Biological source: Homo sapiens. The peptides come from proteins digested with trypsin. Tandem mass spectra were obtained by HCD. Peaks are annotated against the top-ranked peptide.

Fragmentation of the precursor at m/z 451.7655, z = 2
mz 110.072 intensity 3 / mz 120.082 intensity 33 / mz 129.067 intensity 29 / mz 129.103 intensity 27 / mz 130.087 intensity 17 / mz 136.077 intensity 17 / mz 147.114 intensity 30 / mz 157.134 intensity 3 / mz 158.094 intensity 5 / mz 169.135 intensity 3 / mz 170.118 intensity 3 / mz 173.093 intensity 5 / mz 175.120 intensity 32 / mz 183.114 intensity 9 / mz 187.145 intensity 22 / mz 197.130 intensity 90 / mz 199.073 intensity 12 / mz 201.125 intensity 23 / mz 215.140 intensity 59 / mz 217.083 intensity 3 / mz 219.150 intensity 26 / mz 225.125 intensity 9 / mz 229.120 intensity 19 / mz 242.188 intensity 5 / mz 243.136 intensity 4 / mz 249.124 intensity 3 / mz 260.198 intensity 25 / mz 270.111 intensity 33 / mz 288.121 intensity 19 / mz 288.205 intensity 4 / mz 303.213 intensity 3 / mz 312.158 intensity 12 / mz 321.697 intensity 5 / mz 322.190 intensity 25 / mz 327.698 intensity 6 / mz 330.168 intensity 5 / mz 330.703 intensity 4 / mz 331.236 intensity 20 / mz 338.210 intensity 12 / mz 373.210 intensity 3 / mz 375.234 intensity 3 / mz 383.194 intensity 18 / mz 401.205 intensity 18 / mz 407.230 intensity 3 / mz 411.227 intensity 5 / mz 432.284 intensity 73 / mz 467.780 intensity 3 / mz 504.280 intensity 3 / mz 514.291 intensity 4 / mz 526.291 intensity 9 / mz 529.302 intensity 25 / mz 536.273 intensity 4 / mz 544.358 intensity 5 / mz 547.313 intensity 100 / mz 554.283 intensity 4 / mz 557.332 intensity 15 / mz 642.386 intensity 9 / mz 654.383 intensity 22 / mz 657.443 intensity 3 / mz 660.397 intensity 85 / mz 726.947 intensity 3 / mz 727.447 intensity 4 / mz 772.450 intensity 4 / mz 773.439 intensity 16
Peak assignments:
147.114	y1 +K
260.198	y2 +L
331.236	y3 +A
432.284	y4 +T
547.313	y5 +D
660.397	y6 +L
330.703	y6++
243.136	b2 +EI
129.103	y1-H2O
130.087	y1-NH3
242.188	y2-H2O
529.302	y5-H2O
642.386	y6-H2O
321.697	y6-H2O++
322.190	y6-NH3++
225.125	b2-H2O
338.210	b3-H2O
554.283	b5-H2O
215.140	a2
173.093	int TA
199.073	int DT-H2O
201.125	int LD-CO
217.083	int DT
229.120	int LD
270.111	int DTA-H2O
288.121	int DTA
312.158	int LDT-H2O
330.168	int LDT
401.205	int LDTA
Proposed peptides: {"EILDTALK": "almost certain"}
PTMs: none
Molecular formula: C40H71N9O14
Backbone bonds with an ion: 6 of 7
Protein: Serine palmitoyltransferase 2 (SPTLC2, O15270)
Residues: 519-526
Organism: Homo sapiens
Order not shown by the fragments: E1-I2